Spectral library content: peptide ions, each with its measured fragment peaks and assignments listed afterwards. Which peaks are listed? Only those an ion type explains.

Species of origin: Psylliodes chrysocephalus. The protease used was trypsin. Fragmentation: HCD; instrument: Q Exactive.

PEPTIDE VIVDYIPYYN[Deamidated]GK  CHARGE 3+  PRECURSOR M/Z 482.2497
129.102 [294] <y1-H2O>
130.086 [153] <y1-NH3>
136.076 [821] <imm(Y)>
147.113 [258] <y1>
185.165 [774] <a2>
186.124 [75] <y2-H2O>
187.107 [108] <y2-NH3>
204.135 [691] <y2>
213.160 [628] <b2>
215.104 [153] <int. VD>
233.128 [489] <int. PY-CO>
251.102 [71] <int. DY-CO>
261.122 [474] <int. PY>
279.099 [170] <int. DY>
312.226 [91] <b3>
319.161 [707] <y3>
328.186 [232] <int. IVD>
371.674 [805] <y6 2+>
378.165 [767] <int. VDY>
392.179 [116] <int. DYI>
424.185 [107] <int. PYY>
427.255 [494] <b4>
491.250 [440] <int. IVDY>
539.214 [385] <int. PYYN[Deamidated]>
558.250 [110] <y9-H2O 2+>
562.321 [167] <a5>
590.318 [160] <b5>
645.286 [350] <y5>
742.340 [1000] <y6>
Estimated confidence: 99%

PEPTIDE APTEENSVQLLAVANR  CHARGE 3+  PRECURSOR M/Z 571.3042
175.119 [119] <y1>
272.136 [66] <y2-NH3>
360.199 [256] <y3>
457.191 [76] <int. PTEE>
459.266 [515] <y4>
530.305 [1000] <y5>
643.389 [427] <y6>
711.292 [145] <b7-H2O>
729.306 [214] <b7>
756.473 [259] <y7>
810.363 [78] <b8-H2O>
811.351 [61] <b8-NH3>
828.375 [101] <b8>
884.531 [165] <y8>
956.433 [245] <b9>
1069.506 [80] <b10>
Estimated confidence: 99%

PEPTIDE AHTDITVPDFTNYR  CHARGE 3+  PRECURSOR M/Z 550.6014
120.081 [360] <imm(F)>
136.076 [168] <imm(Y)>
175.119 [287] <y1>
185.092 [273] <int. PD-CO>
197.128 [126] <int. VP>
209.103 [397] <b2>
213.087 [477] <int. PD>
215.139 [126] <int. IT>
310.149 [139] <b3>
425.176 [239] <b4>
447.707 [142] <y7-H2O 2+>
452.224 [110] <y3>
456.713 [1000] <y7 2+>
510.267 [114] <a5>
538.262 [234] <b5>
553.271 [346] <y4>
621.298 [732] <b6-H2O>
639.309 [305] <b6>
700.341 [810] <y5>
720.371 [290] <b7-H2O>
738.375 [136] <b7>
815.367 [699] <y6>
912.420 [990] <y7>
Estimated confidence: 99%

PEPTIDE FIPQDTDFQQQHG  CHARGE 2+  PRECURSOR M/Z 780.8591
110.072 [273] <imm(H)>
120.081 [195] <imm(F)>
213.099 [140] <y2>
233.165 [295] <a2>
261.158 [56] <b2>
341.147 [116] <int. PQD>
469.210 [67] <y4>
557.215 [87] <int. PQDTD>
593.246 [63] <y10-H2O 2+>
642.271 [175] <y11-NH3 2+>
650.781 [1000] <y11 2+>
744.339 [126] <y6>
859.358 [50] <y7>
960.407 [102] <y8>
1075.447 [192] <y9>
1186.470 [70] <y10-NH3>
1300.558 [173] <y11>
Estimated confidence: 99%

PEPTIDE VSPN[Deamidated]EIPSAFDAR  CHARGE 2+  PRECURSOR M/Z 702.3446
120.081 [54] <imm(F)>
159.113 [62] <a2>
175.119 [81] <y1>
187.107 [60] <b2>
213.087 [92] <int. PN[Deamidated]>
217.082 [95] <int. N[Deamidated]E-CO>
245.077 [38] <int. N[Deamidated]E>
246.156 [430] <y2>
342.129 [329] <int. PN[Deamidated]E>
358.160 [41] <int. N[Deamidated]EI>
382.193 [35] <y7 2+>
427.219 [163] <int. EIPS>
455.214 [300] <int. PN[Deamidated]EI>
518.224 [35] <int. PSAFD>
609.293 [937] <y11 2+>
652.809 [53] <y12 2+>
666.317 [40] <y6>
763.373 [1000] <y7>
876.458 [204] <y8>
1005.501 [76] <y9>
1120.526 [167] <y10>
1217.586 [63] <y11>
Estimated confidence: 99%